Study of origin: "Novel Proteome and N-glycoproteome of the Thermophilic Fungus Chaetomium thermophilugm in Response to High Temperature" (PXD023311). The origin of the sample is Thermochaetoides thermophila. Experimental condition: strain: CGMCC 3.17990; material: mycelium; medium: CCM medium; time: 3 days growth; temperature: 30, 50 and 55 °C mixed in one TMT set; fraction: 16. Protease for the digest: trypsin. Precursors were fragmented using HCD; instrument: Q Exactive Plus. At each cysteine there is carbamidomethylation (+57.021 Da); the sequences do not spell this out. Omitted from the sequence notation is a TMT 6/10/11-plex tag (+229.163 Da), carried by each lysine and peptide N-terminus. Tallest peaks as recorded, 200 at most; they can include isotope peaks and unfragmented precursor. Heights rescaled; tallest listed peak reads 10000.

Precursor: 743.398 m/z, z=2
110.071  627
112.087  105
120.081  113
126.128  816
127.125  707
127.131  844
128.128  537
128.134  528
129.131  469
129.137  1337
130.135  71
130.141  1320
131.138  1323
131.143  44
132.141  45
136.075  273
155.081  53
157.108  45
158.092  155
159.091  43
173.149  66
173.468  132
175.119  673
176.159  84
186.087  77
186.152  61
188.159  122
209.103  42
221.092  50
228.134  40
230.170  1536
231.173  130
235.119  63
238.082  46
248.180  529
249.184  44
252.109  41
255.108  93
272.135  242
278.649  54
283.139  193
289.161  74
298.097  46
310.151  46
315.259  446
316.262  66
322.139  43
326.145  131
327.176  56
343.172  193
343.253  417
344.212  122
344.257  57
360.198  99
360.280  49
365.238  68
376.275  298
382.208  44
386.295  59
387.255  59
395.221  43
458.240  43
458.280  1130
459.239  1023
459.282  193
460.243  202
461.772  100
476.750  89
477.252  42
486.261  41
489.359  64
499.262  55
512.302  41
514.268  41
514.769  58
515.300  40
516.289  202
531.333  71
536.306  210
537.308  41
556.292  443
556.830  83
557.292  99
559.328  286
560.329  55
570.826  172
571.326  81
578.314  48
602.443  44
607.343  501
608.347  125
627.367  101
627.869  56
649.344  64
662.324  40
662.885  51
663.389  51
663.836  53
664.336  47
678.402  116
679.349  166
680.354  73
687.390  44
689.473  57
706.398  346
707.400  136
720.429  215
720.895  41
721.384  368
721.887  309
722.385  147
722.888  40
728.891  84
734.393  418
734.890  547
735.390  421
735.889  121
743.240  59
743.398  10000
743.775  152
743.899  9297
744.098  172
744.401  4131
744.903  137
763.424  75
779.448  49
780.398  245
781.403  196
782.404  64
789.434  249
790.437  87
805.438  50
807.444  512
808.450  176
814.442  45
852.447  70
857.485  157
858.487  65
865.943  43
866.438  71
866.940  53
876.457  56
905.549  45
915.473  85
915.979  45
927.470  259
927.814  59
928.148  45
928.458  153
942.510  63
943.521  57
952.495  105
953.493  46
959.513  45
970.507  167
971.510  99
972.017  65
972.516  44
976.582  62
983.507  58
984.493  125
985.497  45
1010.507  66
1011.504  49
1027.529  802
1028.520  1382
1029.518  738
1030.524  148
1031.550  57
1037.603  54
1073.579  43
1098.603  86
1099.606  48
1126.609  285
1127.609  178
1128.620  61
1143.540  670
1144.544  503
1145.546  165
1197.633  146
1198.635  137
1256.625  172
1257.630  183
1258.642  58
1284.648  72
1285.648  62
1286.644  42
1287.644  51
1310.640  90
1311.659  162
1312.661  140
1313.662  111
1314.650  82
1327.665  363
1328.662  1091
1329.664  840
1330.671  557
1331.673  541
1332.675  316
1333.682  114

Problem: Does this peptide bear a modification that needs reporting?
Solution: No modifications to list.

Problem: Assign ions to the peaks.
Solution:
175.12 y1 +R
289.16 y2 +N
360.20 y3 +A
516.29 y5 +GV
679.35 y6 +Y
780.40 y7 +T
927.47 y8 +F
1028.52 y9 +T
1143.54 y10 +D
343.25 b1 +I
458.28 b2 +D
559.33 b3 +T
706.40 b4 +F
807.44 b5 +T
970.51 b6 +Y
1027.53 b7 +G
1197.63 b9 +VA
157.11 y1-H2O
158.09 y1-NH3
272.14 y2-NH3
343.17 y3-NH3
499.26 y5-NH3
662.32 y6-NH3
1010.51 y9-H2O
789.43 b5-H2O
952.50 b6-H2O
315.26 a1
531.33 a3
678.40 a4
779.45 a5
942.51 a6
734.39 p-H2O^2+
734.89 p-NH3^2+
743.40 p^2+
186.09 internal AN
221.09 internal YG
228.13 internal GVA
322.14 internal TYG
112.09 imm R-NH3
120.08 imm F
136.08 imm Y
230.17 tag ion
126.13 tag reporter
127.13 tag reporter
127.13 tag reporter
128.13 tag reporter
128.13 tag reporter
129.13 tag reporter
129.14 tag reporter
130.14 tag reporter
130.14 tag reporter
131.14 tag reporter
131.14 tag reporter
132.14 tag reporter iso1
231.17 tag ion iso1
316.26 a1 iso1
344.26 b1 iso1
459.28 b2 iso1
560.33 b3 iso1
680.35 y6 iso1
707.40 b4 iso1
735.39 p-NH3^2+ iso1
735.89 p-NH3^2+ iso2
743.90 p^2+ iso1
744.40 p^2+ iso2
744.90 p^2+ iso3
781.40 y7 iso1
782.40 y7 iso2
790.44 b5-H2O iso1
808.45 b5 iso1
943.52 a6 iso1
953.49 b6-H2O iso1
971.51 b6 iso1
972.52 b6 iso2
1011.50 y9-H2O iso1
1029.52 y9 iso1
1030.52 y9 iso2
1144.54 y10 iso1
1145.55 y10 iso2
1198.64 b9 iso1

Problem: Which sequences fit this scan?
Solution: IDTFTYGVANR, 0.99

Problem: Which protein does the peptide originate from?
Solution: Glutamine synthetase (CTHT_0062540, G0SE59, Chaetomium thermophilum), residues 306 to 316.

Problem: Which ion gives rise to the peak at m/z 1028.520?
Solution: That peak, m/z 1028.520, is y9: the last 9 residues (TFTYGVANR), charge 1+.